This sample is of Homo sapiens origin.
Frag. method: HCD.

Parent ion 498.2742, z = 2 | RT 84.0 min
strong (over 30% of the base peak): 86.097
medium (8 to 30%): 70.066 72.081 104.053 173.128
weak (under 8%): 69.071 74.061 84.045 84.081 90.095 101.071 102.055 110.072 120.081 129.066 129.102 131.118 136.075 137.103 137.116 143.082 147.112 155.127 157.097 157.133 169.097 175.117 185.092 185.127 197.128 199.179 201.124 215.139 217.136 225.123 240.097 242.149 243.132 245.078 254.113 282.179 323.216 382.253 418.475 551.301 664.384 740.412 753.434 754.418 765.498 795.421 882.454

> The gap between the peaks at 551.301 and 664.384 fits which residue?
A gap of 113.083 fits leucine or isoleucine (L/I), residue mass 113.084.

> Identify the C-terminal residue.
Arginine, written R.

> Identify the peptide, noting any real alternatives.
LSMLVNYR
Assignment confidence: very likely

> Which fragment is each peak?
72.081 → imm(V)
86.097 → imm(L/I)
104.053 → imm(M)
136.075 → imm(Y)
173.128 → a2
175.117 → y1
201.124 → b2
551.301 → y4
664.384 → y5
795.421 → y6
882.454 → y7

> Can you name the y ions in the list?
y1, y4, y5, y6 and y7.

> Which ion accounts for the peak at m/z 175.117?
m/z 175.117, ion y1, the last residue (R), charge 1+.